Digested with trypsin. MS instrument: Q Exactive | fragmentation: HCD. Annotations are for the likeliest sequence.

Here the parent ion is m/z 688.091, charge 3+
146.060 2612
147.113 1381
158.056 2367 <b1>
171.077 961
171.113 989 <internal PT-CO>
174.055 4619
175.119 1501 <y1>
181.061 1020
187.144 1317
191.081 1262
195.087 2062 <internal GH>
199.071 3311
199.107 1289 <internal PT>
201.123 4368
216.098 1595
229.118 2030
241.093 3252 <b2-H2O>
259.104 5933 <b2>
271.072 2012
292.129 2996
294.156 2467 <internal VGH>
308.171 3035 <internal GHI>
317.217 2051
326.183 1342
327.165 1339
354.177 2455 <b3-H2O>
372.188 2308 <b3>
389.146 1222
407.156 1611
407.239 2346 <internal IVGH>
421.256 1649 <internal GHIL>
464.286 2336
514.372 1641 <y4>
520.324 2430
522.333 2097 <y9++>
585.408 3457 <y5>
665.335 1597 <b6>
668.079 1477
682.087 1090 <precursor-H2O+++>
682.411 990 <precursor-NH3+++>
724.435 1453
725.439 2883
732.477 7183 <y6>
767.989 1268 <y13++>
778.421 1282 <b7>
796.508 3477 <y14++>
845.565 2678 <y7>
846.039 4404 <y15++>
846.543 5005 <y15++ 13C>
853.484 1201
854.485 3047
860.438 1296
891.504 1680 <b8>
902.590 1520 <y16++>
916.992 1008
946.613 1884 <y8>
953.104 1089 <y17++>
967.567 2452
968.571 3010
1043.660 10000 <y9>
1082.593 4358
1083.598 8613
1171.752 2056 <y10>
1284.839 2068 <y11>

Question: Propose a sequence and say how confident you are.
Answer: [Carbamyl]-NTIVGHILKPTIFALLLR [probable, 85%]

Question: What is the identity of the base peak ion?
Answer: m/z 1043.660 represents y9, namely the last 9 residues (PTIFALLLR), charge 1+.

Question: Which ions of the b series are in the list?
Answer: b1, b2, b3, b6, b7 and b8.

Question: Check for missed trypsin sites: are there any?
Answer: No.